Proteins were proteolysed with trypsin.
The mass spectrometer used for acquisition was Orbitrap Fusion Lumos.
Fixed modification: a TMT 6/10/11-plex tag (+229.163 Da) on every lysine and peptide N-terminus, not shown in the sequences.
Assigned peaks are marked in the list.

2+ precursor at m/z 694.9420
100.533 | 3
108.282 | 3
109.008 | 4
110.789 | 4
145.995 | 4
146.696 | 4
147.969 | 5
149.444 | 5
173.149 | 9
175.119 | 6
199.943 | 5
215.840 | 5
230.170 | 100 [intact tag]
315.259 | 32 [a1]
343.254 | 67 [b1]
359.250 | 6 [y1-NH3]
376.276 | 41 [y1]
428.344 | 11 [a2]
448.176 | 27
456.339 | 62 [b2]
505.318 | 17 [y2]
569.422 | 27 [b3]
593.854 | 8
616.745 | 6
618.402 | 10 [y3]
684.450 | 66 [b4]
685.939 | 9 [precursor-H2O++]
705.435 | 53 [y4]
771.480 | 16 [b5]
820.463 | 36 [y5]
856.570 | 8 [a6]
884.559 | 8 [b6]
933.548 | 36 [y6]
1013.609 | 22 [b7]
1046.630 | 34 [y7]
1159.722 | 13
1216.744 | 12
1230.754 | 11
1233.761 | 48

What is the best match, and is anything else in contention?
LLIDSLEK (99%)

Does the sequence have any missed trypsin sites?
Zero.

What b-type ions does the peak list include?
b1, b2, b3, b4, b5, b6 and b7.

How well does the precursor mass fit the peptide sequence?
The error is +0.2 ppm relative to the theoretical m/z of 694.9419.

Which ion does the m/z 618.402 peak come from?
m/z 618.402, ion y3, the last 3 residues (LEK), charge 1+.